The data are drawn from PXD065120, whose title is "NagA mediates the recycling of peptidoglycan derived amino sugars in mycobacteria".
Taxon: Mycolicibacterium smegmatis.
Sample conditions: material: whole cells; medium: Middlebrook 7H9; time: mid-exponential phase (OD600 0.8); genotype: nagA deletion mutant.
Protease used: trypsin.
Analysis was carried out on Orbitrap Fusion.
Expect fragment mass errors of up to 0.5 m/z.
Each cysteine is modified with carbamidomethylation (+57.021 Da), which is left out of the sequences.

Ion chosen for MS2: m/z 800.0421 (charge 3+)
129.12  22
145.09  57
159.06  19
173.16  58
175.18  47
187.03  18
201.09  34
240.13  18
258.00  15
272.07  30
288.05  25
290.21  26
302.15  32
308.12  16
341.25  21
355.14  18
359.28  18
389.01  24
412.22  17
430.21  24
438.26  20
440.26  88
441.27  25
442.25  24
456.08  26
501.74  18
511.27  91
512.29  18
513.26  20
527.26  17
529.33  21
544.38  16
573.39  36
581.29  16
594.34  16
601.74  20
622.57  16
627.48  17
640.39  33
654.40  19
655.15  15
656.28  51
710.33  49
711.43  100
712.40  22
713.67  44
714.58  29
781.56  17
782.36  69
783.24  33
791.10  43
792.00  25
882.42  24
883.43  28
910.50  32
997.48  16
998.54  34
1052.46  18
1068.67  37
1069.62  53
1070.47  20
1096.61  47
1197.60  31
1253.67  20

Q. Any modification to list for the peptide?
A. No modifications to list.

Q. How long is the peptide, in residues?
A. It contains 25 residues.

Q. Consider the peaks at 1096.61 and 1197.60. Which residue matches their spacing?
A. For a gap of 100.99, the match is threonine (T), with residue mass 101.05.

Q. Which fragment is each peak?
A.
* 175.18 = y1
* 272.07 = y2
* 440.26 = y4
* 511.27 = y5
* 640.39 = y6
* 711.43 = y7
* 782.36 = y8
* 910.50 = y9
* 1096.61 = y11
* 1197.60 = y12
* 173.16 = b2
* 302.15 = b3
* 601.74 = b13²⁺
* 654.40 = y13-H2O²⁺
* 355.14 = b4-H2O
* 529.33 = b6-H2O
* 145.09 = a2
* 441.27 = y4 iso1
* 512.29 = y5 iso1
* 712.40 = y7 iso1
* 783.24 = y8 iso1

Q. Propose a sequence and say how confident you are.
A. TAEASSPATADAQTGEQAAEAPAPR (0.99)

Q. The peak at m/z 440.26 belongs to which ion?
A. The identity of the m/z 440.26 peak is y4: the last 4 residues (PAPR), charge 1+.

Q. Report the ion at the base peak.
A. m/z 711.43: y7, the last 7 residues (AEAPAPR), charge 1+.